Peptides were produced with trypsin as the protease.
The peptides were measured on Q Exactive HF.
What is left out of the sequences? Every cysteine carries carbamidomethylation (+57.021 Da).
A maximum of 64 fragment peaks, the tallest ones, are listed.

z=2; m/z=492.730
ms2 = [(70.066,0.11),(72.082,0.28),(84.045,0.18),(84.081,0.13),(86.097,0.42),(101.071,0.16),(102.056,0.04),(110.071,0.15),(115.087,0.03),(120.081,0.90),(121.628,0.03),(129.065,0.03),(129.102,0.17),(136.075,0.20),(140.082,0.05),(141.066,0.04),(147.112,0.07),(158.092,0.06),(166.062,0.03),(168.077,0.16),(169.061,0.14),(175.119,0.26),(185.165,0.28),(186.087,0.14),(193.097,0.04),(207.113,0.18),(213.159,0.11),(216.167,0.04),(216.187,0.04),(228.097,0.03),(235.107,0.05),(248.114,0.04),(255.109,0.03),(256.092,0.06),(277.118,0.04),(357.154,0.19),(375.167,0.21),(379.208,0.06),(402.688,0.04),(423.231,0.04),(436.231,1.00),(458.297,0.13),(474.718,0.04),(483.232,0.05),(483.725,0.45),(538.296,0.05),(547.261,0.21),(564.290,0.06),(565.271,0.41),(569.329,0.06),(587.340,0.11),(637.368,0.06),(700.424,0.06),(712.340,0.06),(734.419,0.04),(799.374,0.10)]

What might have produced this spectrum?
QGSFQ(+0.98)GGFR, probability 98%

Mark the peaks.
436.231 (y4) | 120.081 (imm F) | 483.725 (precursor-H2O++) | 565.271 (y5) | 175.119 (y1) | 207.113 (internal SF-CO) | 84.045 (imm Q-NH3) | 168.077 (b2-H2O) | 101.071 (a1) | 186.087 (b2) | 169.061 (b2-NH3) | 799.374 (y7) | 712.340 (y6) | 158.092 (a2) | 379.208 (y3) | 256.092 (b3-NH3) | 235.107 (internal SF) | 277.118 (internal FQ(+0.98)) | 255.109 (b3-H2O)

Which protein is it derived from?
Complement C4-A (C4A, P0C0L4), residues 1292 to 1300; the same sequence is also encoded elsewhere (other genes: 1).

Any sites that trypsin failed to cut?
There are none.

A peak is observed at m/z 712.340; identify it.
The peak at m/z 712.340 is y6: the last 6 residues (FQGGFR), charge 1+.

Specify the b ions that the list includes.
b2.